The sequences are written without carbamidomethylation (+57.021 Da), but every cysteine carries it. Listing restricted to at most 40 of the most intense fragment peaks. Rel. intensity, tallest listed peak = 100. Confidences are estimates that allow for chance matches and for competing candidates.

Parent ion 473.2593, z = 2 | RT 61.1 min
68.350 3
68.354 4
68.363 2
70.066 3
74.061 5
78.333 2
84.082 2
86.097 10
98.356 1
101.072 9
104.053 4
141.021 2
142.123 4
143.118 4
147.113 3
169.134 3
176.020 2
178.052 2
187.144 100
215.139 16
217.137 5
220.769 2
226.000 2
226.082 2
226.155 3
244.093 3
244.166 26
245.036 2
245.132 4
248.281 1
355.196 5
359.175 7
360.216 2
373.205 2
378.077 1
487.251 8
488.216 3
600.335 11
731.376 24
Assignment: TIMINEPK
Est. probability: 99%
Runners-up: none in contention
Formula: C41H72N10O13S | Calculated monoisotopic mass: 944.5001 Da | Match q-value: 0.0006 | Order not shown by the fragments: T1-I2
Fragment matches: 70.07 -> imm. P, 74.06 -> a1, 84.08 -> imm. K-NH3, 86.10 -> imm. L/I, 104.05 -> imm. M, 147.11 -> y1, 187.14 -> a2, 215.14 -> b2, 217.14 -> internal IM-CO, 226.08 -> internal NE-H2O, 226.16 -> y2-H2O, 244.09 -> internal NE, 244.17 -> y2, 245.13 -> internal IM, 355.20 -> y3-H2O, 359.18 -> internal MIN, 373.21 -> y3, 487.25 -> y4, 488.22 -> internal MINE, 600.34 -> y5, 731.38 -> y6

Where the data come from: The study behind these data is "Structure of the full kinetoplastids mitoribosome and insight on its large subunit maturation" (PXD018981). Species in the dataset: Leishmania tarentolae and Trypanosoma cruzi cruzi. The digesting enzyme was trypsin. Mass spectrometer used: Q Exactive.